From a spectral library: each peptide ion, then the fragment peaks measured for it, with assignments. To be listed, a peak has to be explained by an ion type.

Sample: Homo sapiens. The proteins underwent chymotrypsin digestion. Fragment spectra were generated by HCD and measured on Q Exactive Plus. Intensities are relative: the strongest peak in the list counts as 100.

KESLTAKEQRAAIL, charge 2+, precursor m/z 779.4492
240.134 86 b2-18
630.346 25 b6
650.882 32 y12^2+
657.363 37 b12^2+
671.420 19 y6
713.901 100 b13^2+
770.448 39 p-18^2+
770.942 52 p-17^2+
800.461 32 y7
869.486 28 b8-18
928.558 29 y8
999.597 38 y9
1100.639 43 y10
1300.749 20 y12
1426.774 34 b13
Conf.: 99%

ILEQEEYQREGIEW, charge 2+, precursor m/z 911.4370
101.071 13 imm. Q
102.056 13 imm. E
136.076 17 imm. Y
159.091 18 imm. W
199.181 88 a2
205.097 29 y1
227.175 78 b2
240.098 27 internal EQ-18
243.133 27 internal LE
258.108 31 internal EQ
316.129 100 y2-18
334.141 19 y2
356.219 21 b3
387.152 12 internal EQE
688.326 19 b11^2+
789.390 46 y6
917.447 32 y7
1080.510 46 y8
1209.552 50 y9
1318.631 12 b10
1338.598 42 y10
1375.646 17 b11
1460.739 16 a12
1466.663 25 y11
1488.729 34 b12
1595.691 32 y12
Conf.: 99%